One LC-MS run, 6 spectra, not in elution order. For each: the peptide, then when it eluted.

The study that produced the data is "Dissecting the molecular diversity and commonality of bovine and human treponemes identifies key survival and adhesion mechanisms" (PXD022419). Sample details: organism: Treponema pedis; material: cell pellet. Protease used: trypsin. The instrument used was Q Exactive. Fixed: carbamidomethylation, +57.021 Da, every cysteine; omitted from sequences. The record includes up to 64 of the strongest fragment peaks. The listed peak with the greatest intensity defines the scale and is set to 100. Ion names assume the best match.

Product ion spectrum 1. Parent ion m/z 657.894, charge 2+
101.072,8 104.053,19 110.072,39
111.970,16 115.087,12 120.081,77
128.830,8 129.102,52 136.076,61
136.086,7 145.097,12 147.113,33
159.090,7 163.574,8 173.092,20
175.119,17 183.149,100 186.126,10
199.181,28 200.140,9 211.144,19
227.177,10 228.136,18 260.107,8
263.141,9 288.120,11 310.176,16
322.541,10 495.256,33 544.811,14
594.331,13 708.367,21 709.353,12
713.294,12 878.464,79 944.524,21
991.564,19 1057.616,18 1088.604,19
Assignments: y1-H2O+ 129.102, immonium Y 136.076, y1+ 147.113, a2+ 199.181, b2+ 227.177, VGA internal 228.136, y2+ 310.176, y5+ 495.256, y11++ 544.811, y6+ 594.331, y7+ 708.367, y9+ 878.464, y10+ 991.564, y11+ 1088.604
Sequence: LIPLGLNVGAGYK
Reliability: 99%
tR = 54.9 min

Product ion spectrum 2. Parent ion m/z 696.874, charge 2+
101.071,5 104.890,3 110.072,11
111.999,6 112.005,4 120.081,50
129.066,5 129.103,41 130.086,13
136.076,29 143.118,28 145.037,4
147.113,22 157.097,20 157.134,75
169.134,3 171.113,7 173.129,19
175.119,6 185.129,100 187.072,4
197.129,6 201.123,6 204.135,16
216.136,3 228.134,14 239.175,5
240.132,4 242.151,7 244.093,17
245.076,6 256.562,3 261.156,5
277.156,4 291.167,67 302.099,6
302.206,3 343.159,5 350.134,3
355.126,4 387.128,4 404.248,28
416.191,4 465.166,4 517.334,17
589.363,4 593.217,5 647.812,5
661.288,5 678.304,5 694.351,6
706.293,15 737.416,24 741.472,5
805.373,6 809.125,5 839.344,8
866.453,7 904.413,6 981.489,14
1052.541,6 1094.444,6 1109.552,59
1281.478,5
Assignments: GA-CO internal 101.071, GA internal 129.066, y1-H2O+ 129.103, y1-NH3+ 130.086, immonium Y 136.076, AV-CO internal 143.118, y1+ 147.113, VG internal 157.097, a2+ 157.134, AV internal 171.113, IS-CO internal 173.129, b2+ 185.129, AD internal 187.072, IS internal 201.123, y2+ 204.135, AVG internal 228.134, GAD internal 244.093, DE internal 245.076, YL internal 277.156, y3+ 291.167, DEG internal 302.099, VGAD internal 343.159, EGY internal 350.134, y4+ 404.248, y5+ 517.334, y7+ 737.416, y8+ 866.453, y9+ 981.489, y10+ 1052.541, y11+ 1109.552
Sequence: LAVGADEGYLISGK
Reliability: 99%
tR = 45.4 min

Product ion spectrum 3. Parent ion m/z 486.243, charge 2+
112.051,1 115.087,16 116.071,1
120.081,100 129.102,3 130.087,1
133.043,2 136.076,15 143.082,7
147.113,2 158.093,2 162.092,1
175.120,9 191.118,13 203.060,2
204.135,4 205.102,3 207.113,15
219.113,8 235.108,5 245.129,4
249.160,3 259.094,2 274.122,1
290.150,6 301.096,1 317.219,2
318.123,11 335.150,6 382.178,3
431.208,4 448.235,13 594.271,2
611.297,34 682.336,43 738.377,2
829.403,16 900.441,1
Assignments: a2+ 115.087, immonium F 120.081, immonium C(cam) 133.043, immonium Y 136.076, b2+ 143.082, y1-NH3+ 158.093, y1+ 175.120, AF-CO internal 191.118, AY-CO internal 207.113, AF internal 219.113, AY internal 235.108, LC internal 274.122, b3+ 290.150, y2-NH3+ 318.123, y2+ 335.150, FAY internal 382.178, y3-NH3+ 431.208, y3+ 448.235, y4-NH3+ 594.271, y4+ 611.297, y5+ 682.336, y6+ 829.403, y7+ 900.441
Sequence: AAFAYLCR
Reliability: 99%
tR = 39.4 min

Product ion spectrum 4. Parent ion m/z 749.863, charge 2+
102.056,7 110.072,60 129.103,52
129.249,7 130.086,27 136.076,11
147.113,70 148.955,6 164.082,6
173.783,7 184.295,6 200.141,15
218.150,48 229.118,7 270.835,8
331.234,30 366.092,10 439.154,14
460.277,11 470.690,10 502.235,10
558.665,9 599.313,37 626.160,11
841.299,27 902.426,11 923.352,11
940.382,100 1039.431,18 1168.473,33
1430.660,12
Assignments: immonium E 102.056, immonium H 110.072, y1-H2O+ 129.103, y1-NH3+ 130.086, y1+ 147.113, y2-H2O+ 200.141, y2+ 218.150, VE internal 229.118, y3+ 331.234, b4+ 439.154, y4+ 460.277, b10++ 470.690, y12++ 599.313, b9+ 841.299, b10-NH3+ 923.352, b10+ 940.382, b11+ 1039.431, b12+ 1168.473
Sequence: N[Deamidated]GEHGSNSGVVEIAK
Reliability: 98%
tR = 27.4 min

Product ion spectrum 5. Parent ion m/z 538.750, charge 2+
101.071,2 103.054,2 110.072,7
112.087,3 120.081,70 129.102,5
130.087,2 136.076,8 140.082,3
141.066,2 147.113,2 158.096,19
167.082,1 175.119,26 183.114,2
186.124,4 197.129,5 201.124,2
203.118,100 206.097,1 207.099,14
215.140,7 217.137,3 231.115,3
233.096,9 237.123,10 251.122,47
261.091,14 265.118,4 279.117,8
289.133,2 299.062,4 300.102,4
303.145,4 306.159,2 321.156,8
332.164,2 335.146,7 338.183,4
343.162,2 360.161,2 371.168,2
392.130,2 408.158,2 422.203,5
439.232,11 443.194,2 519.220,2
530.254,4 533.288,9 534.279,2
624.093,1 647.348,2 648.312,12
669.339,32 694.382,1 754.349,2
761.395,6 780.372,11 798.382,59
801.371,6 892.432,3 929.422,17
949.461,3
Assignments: immonium R-NH3 112.087, immonium F 120.081, immonium Y 136.076, y1+ 175.119, VT-H2O internal 183.114, VT internal 201.124, MV internal 231.115, ME-CO internal 233.096, TY-CO internal 237.123, a2+ 251.122, ME internal 261.091, TY internal 265.118, b2+ 279.117, y2-NH3+ 321.156, MVT internal 332.164, y2+ 338.183, EMV internal 360.161, MEM internal 392.130, b3+ 408.158, y3-NH3+ 422.203, y3+ 439.232, y5+ 669.339, y6-H2O+ 780.372, y6+ 798.382, y7+ 929.422
Sequence: FMEMVTYR
Reliability: 99%
tR = 43.4 min

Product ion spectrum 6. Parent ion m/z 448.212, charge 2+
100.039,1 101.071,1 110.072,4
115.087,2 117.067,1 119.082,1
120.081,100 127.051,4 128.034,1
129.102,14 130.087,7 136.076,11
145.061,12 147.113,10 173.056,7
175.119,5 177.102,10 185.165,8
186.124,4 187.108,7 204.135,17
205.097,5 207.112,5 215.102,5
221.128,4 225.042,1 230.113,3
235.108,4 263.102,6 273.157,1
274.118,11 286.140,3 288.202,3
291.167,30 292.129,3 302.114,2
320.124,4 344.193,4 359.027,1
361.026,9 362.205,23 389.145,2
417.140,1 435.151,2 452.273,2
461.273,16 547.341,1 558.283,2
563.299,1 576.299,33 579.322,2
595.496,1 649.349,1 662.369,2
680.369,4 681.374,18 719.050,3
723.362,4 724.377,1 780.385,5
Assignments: immonium F 120.081, y1-H2O+ 129.102, y1-NH3+ 130.087, a2+ 145.061, y1+ 147.113, b2+ 173.056, GF-CO internal 177.102, y2-H2O+ 186.124, y2-NH3+ 187.108, y2+ 204.135, GF internal 205.097, DV internal 215.102, FD-CO internal 235.108, FD internal 263.102, y3-H2O+ 273.157, DVA internal 286.140, y3+ 291.167, a3+ 292.129, b3-H2O+ 302.114, b3+ 320.124, y4-H2O+ 344.193, y4+ 362.205, b4-H2O+ 417.140, b4+ 435.151, y5+ 461.273, y6-H2O+ 558.283, y6+ 576.299, y7+ 723.362, y8+ 780.385
Sequence: N[Deamidated]GFDVASGK
Reliability: 99%
tR = 32.6 min